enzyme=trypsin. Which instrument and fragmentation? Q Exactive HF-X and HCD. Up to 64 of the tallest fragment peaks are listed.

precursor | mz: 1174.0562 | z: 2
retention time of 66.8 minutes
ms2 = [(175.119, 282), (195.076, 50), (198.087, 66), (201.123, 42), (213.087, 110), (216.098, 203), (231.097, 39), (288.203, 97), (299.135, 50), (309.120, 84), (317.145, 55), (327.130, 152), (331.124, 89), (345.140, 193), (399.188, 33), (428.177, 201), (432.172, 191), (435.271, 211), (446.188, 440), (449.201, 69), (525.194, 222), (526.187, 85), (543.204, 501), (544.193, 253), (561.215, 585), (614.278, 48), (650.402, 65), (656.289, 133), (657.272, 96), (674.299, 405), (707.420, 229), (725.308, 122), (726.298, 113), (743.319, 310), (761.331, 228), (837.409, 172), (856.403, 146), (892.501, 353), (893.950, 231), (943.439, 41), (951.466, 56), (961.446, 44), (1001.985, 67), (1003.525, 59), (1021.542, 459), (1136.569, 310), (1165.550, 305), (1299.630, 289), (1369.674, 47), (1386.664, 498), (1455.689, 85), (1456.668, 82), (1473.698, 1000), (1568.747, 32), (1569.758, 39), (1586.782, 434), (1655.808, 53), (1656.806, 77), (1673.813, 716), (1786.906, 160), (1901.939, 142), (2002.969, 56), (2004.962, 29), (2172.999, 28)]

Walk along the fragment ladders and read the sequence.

Precursor m/z 1174.0562 at 2+ works out to 2346.098 Da neutral mass.

y series, C-terminal residue first, counted from water plus a proton (19.018):
y1 175.119: +156.101 = R
y2 288.203: +113.084 = L/I
y3 435.271: +147.068 = F
y5 650.402: +215.131 = a gap (could be K + S, in either order)
y6 707.420: +57.018 = G
y8 892.501: +185.081 = a gap (could be A + N, or G + Q, in either order)
y9 1021.542: +129.041 = E
y10 1136.569: +115.027 = D
y11 1299.630: +163.061 = Y
y12 1386.664: +87.034 = S
y13 1473.698: +87.034 = S
y14 1586.782: +113.084 = L/I
y15 1673.813: +87.031 = S
y16 1786.906: +113.093 = L/I
y17 1901.939: +115.033 = D
y18 2002.969: +101.030 = T
Step from the last y ion to MH+: 344.14 = an open gap

Stepping through the b ions from the N-terminus, beginning from a proton (1.007):
b2 231.097: +230.090 = a gap (could be E + T, or M + V, in either order)
b3 345.140: +114.043 = N
b4 446.188: +101.048 = T
b5 561.215: +115.027 = D
b6 674.299: +113.084 = L/I
b7 761.331: +87.032 = S
b9 961.446: +200.115 = a gap (could be L/I + S, or T + V, in either order)
b(n) 2172.999: +1211.553 = an open gap
Last b -> MH+ - H2O (whole peptide): 156.10 = R

Reading, N- to C-terminus: [230.090 Da]NTDLSLSSYDE[185.081 Da]G[215.131 Da]FLR (unresolved stretches are given as masses). Read L as L or I.

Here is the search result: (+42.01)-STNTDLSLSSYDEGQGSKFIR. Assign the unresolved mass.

230.090 = (+42.01)-ST (calculated 230.090)
185.081 = GQ (calculated 185.080)
215.131 = SK (calculated 215.127)
Whole peptide: calculated 2346.098 Da, measured 2346.098.

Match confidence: high, 99%
Peak identities: y1 (175.12), y2 (288.20), y3 (435.27), y5 (650.40), y6 (707.42), y8 (892.50), y9 (1021.54), y10 (1136.57), y11 (1299.63), y12 (1386.66), y13 (1473.70), y14 (1586.78), y15 (1673.81), y15²⁺ (837.41), y16 (1786.91), y16²⁺ (893.95), y17 (1901.94), y17²⁺ (951.47), y18 (2002.97), y18²⁺ (1001.99), b2 (231.10), b3 (345.14), b4 (446.19), b5 (561.22), b6 (674.30), b7 (761.33), b9 (961.45), b20 (2173.00), y9-H2O (1003.53), y13-H2O (1455.69), y13-NH3 (1456.67), y14-NH3 (1569.76), y15-H2O (1655.81), b2-H2O (213.09), b3-H2O (327.13), b4-H2O (428.18), b5-H2O (543.20), b5-NH3 (544.19), b6-H2O (656.29), b6-NH3 (657.27), b7-H2O (743.32), b8-H2O (856.40), b9-H2O (943.44), a3 (317.15), precursor-NH3²⁺ (1165.55), int TN-H2O (198.09), int LS (201.12), int TN (216.10), int NTD (331.12), int TNTD (432.17), y15-H2O iso1 (1656.81)